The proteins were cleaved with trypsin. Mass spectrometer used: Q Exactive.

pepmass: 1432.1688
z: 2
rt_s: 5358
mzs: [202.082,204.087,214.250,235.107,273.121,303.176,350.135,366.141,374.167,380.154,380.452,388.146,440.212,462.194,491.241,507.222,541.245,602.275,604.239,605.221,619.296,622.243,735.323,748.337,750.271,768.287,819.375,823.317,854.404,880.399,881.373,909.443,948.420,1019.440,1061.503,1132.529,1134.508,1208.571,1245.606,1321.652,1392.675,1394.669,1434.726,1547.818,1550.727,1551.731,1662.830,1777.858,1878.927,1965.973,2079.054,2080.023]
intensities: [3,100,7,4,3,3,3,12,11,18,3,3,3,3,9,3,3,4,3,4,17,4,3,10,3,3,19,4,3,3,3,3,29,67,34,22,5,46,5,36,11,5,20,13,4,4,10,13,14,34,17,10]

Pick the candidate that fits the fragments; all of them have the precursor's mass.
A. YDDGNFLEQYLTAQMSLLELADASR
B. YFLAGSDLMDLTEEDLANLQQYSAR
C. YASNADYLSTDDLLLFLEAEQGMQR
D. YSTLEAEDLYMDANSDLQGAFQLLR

The answer is C, YASNADYLSTDDLLLFLEAEQGMQR.

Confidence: strong
Ion assignments:
202.08	internal SN
235.11	b2
273.12	internal ASN
303.18	y2
350.14	internal ADY
388.15	internal SNAD
491.24	y4
507.22	b5
602.28	y5-NH3
604.24	b6-H2O
605.22	b6-NH3
619.30	y5
622.24	b6
748.34	y6
768.29	b7-NH3
819.38	y7
881.37	b8-NH3
948.42	y8
1061.50	y9
1208.57	y10
1321.65	y11
1434.73	y12
1547.82	y13
1662.83	y14
1777.86	y15
1878.93	y16
1965.97	y17
2079.05	y18